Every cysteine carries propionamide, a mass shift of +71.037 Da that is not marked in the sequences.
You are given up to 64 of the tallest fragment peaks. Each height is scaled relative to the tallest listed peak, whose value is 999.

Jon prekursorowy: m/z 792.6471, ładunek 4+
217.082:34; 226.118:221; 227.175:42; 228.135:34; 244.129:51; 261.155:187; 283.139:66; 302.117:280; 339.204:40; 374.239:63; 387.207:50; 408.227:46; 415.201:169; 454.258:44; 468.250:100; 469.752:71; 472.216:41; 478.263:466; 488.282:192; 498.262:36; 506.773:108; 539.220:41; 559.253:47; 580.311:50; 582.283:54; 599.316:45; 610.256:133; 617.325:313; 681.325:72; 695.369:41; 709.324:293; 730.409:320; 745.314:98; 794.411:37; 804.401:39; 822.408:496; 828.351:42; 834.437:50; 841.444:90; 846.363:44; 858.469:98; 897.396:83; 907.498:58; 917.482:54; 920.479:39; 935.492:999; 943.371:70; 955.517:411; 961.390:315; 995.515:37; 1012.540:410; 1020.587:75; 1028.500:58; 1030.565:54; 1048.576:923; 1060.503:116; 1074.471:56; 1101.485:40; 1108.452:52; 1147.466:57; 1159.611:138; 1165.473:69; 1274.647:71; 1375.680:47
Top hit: TGGGEHAVLLLPGM[+15.9949]LGSGETDFGPQIENLNK
P(correct): 99%
Modified residues: oxidation on M14
Elemental formula: C137H219N37O47S
Backbone bonds with an ion: 17 of 30
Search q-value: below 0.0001
From protein: Biphenyl hydrolase like (BPHL, F1MFG7)
Position in protein: 68-98
Protein's organism: Bos taurus
Measured neutral mass: 3166.559 Da
Fragment assignments: 217.082 internal TD, 226.118 internal PQ, 227.175 internal LL, 228.135 internal NL, 244.129 y_2-NH3, 261.155 y_2, 283.139 internal GPQ, 302.117 internal PGM[+15.9949], 339.204 internal PQI, 374.239 y_3, 415.201 internal LPGM[+15.9949], 468.250 b_10++, 469.752 y_8-NH3++, 478.263 y_8++, 488.282 y_4, 498.262 y_9-NH3++, 506.773 y_9++, 539.220 b_6, 559.253 internal PGM[+15.9949]LGS, 580.311 y_10++, 582.283 internal PQIEN, 599.316 y_5-H2O, 610.256 b_7, 617.325 y_5, 695.369 internal PQIENL, 709.324 b_8, 730.409 y_6, 794.411 a_9, 804.401 b_9-H2O, 822.408 b_9, 841.444 y_7-NH3, 858.469 y_7, 907.498 a_10, 917.482 b_10-H2O, 935.492 b_10, 955.517 y_8, 995.515 y_9-NH3, 1012.540 y_9, 1020.587 a_11, 1028.500 y_20-CH4SO++, 1030.565 b_11-H2O, 1048.576 b_11, 1060.503 y_20++, 1159.611 y_10, 1274.647 y_11, 1375.680 y_12

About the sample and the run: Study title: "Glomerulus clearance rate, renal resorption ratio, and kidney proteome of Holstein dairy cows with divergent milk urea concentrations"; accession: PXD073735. Sample: Bos taurus. The proteins had been digested by trypsin. MS/MS acquired on Q Exactive HF.